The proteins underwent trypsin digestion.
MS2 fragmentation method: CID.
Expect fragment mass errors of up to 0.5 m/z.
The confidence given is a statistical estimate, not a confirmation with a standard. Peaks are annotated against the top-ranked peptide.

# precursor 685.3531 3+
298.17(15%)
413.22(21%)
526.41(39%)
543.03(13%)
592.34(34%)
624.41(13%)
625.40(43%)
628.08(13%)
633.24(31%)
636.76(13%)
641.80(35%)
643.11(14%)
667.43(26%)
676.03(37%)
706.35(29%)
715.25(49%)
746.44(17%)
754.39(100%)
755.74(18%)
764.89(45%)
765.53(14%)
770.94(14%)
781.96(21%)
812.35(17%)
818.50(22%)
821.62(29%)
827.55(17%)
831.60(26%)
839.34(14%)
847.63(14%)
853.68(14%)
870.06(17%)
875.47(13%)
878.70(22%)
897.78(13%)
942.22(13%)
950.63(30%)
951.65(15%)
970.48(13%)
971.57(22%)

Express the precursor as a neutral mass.
2053.037 Da, from (m/z − 1.00728) × 3.

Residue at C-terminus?
It is arginine (R).

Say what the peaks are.
y2 +LR[+10.0083] = 298.17, y3 +D = 413.22, y4 +I = 526.41, y5 +V = 625.40, y6 +E = 754.39, y13++ = 770.94, y14++ +L = 827.55, b13++ = 715.25, b14++ +V = 764.89, b15++ +I = 821.62, y14-H2O++ = 818.50, b11-H2O++ = 592.34, b12-H2O++ = 641.80, b15-H2O++ = 812.35, b16-H2O++ = 870.06, y12++ or b13-H2O++ = 706.35

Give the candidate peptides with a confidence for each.
AAEELEK[+8.0142]DGYSVEVIDLR[+10.0083] (99%)

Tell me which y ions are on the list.
y2, y3, y4, y5, y6, y13 and y14.